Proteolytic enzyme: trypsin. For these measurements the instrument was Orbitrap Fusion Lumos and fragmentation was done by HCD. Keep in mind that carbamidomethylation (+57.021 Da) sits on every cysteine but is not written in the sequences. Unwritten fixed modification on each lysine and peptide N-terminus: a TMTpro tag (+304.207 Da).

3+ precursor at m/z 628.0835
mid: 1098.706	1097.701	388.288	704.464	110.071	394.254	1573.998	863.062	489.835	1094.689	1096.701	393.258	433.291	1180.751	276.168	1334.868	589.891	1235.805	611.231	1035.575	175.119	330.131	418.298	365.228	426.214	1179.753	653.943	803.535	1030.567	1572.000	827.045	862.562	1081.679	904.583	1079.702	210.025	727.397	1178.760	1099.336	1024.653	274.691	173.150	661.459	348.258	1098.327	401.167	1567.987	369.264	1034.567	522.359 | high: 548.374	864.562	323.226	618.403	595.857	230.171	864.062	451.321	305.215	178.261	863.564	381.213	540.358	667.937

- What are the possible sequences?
  KQLTVGVPK
Confidence: 99%

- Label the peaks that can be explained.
  274.691: y2++ | 305.215: tag ion | 369.264: b1++ | 433.291: b2++ | 451.321: y1 | 489.835: b3++ | 540.358: b4++ | 548.374: y2 | 589.891: b5++ | 618.403: b6++ | 667.937: b7++ | 704.464: y4 | 803.535: y5 | 904.583: y6 | 1079.702: b4 | 1235.805: b6 | 1334.868: b7

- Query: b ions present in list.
  b1, b2, b3, b4, b5, b6 and b7.

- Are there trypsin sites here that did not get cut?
  1, namely after K1.